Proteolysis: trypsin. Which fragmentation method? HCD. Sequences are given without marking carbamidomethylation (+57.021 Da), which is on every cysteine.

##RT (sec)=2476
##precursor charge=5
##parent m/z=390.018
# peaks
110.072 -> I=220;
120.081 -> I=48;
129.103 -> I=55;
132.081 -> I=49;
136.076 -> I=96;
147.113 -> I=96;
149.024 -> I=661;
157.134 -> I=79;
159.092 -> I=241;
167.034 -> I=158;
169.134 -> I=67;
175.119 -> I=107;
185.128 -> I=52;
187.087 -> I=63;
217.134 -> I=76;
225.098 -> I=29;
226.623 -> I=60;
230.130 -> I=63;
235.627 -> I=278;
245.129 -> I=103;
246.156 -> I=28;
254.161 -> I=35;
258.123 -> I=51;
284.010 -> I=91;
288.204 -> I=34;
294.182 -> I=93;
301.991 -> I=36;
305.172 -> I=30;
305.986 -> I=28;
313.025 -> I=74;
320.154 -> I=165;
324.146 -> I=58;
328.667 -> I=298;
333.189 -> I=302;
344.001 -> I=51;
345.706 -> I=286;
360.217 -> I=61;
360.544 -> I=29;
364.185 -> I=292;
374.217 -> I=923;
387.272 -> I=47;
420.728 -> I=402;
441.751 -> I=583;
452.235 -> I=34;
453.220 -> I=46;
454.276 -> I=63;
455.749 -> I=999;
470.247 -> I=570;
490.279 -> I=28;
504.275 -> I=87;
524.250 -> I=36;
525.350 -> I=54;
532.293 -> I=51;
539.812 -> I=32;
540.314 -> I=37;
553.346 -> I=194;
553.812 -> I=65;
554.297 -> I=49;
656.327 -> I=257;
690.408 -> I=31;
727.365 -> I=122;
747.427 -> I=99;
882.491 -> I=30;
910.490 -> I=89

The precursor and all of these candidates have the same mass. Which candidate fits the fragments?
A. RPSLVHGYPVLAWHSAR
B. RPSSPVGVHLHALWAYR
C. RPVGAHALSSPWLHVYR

A fits best.

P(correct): 99%
Marked peaks: {"175.119": "y1+", "246.156": "y2+", "333.189": "y3+", "470.247": "y4+", "235.627": "y4++", "656.327": "y5+", "328.667": "y5++", "727.365": "y6+", "364.185": "y6++", "420.728": "y7++", "254.161": "b2+", "454.276": "b4+", "553.346": "b5+", "690.408": "b6+", "345.706": "b6++", "747.427": "b7+", "374.217": "b7++", "910.490": "b8+", "455.749": "b8++", "504.275": "b9++", "553.812": "b10++", "452.235": "y4-H2O+", "453.220": "y4-NH3+", "226.623": "y4-H2O++", "320.154": "y5-NH3++", "525.350": "a5+", "882.491": "a8+", "157.134": "int(LA-CO)", "185.128": "int(LA)", "225.098": "int(HS)", "230.130": "int(AW-CO)", "258.123": "int(AW)", "324.146": "int(WH)", "110.072": "immonium H", "136.076": "immonium Y", "159.092": "immonium W"}